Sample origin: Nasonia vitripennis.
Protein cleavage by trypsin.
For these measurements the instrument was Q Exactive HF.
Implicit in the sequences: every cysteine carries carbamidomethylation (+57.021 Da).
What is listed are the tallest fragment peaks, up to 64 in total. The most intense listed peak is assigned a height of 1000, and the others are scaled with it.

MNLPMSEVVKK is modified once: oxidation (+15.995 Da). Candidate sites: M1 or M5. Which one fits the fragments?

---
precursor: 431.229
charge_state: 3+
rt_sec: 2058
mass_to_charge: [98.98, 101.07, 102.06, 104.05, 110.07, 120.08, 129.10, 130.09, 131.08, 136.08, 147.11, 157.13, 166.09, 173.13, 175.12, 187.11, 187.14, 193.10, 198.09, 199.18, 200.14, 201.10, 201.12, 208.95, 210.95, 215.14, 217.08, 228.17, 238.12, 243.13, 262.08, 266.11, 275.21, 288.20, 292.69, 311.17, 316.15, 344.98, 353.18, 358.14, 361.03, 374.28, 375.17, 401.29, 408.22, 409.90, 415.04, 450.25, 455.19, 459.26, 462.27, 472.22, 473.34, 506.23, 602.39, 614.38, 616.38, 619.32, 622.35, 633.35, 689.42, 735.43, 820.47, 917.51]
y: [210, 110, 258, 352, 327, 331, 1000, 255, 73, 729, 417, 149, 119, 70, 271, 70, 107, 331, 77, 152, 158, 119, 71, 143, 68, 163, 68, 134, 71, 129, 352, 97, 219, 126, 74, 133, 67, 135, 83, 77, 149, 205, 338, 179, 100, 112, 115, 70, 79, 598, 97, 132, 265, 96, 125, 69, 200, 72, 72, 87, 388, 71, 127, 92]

Ion(s) b2 at 262.08, b3 at 375.17 and y8^2+ at 459.26: match for M1, no match for M5. Result: site M1, M(ox)NLPMSEVVKK.

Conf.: very high, 99%
Marked peaks: 129.10 y1-H2O, 459.26 y8^2+, 147.11 y1, 689.42 y6, 104.05 imm. M, 262.08 b2, 375.17 b3, 473.34 y4, 102.06 imm. E, 130.09 y1-NH3, 275.21 y2, 374.28 y3, 311.17 b3-CH4SO, 472.22 b4, 602.39 y5, 409.90 precursor-CH4SO^3+, 408.22 b4-CH4SO, 917.51 y8, 455.19 b4-NH3, 198.09 b2-CH4SO, 358.14 b3-NH3, 292.69 y5-H2O^2+, 450.25 y8-H2O^2+, 316.15 internal SEV